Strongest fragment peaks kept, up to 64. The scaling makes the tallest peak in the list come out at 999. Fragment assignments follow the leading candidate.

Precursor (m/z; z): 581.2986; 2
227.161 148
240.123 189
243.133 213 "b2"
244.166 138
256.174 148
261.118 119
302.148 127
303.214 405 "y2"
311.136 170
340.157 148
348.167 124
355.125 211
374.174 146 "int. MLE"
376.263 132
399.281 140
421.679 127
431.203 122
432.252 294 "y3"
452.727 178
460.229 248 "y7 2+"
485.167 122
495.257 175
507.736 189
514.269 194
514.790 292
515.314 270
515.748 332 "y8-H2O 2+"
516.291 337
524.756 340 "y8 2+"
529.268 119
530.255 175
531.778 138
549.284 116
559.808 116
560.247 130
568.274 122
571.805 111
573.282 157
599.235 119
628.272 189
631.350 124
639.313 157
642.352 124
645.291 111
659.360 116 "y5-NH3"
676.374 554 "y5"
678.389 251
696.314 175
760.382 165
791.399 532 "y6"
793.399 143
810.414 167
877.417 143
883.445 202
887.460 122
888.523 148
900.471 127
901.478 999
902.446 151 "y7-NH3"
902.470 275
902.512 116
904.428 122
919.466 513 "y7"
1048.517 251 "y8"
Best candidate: IEQDMLEKR
P(correct): 99%
Modified residues: none | Calculated monoisotopic mass: 1160.5860 Da | Mass error: -2.8 ppm | Matched intensity: 31% | Source protein: Nexilin (NEXN, Q0ZGT2) | Position in protein: 129-137 | Observed mass: 1160.583 Da | Order not fixed by the main ion series: M5-L6, K8-R9

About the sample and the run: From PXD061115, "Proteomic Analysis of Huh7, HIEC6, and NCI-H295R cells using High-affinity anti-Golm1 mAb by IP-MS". The sample under study is from Homo sapiens. Sample conditions: strain: HIEC-6; treatment: anti-Golm1 (GP73) antibody pull-down; extract: immunoprecipitation. The proteins had been digested by trypsin. The measurements were made on Bruker Daltonics timsTOF series.